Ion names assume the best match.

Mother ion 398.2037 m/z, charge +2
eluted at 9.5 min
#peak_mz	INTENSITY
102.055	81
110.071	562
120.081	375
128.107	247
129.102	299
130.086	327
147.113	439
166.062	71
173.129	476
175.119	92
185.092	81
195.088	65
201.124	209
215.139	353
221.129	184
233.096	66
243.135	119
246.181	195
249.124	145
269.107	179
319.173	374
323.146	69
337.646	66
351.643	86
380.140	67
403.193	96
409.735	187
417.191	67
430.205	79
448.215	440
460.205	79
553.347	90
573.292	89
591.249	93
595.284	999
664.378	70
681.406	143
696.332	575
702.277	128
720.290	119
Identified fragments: 102.055 -> immonium E; 120.081 -> immonium F; 173.129 -> a2; 175.119 -> y1; 201.124 -> b2; 221.129 -> internal TF-CO; 249.124 -> internal TF; 319.173 -> y3; 430.205 -> y4-H2O; 448.215 -> y4; 595.284 -> y5; 696.332 -> y6
Match: VTFESGR [very high]
Modifications: none; Chemical formula: C34H54N10O12; Precursor mass error: +0.7 ppm; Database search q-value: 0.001; Precursor neutral mass: 794.393 Da; Cleavage: one end was not made by the enzyme; Residues whose order the peaks leave open: S5-G6

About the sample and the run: Proteins were proteolysed with trypsin. Fragmented by HCD.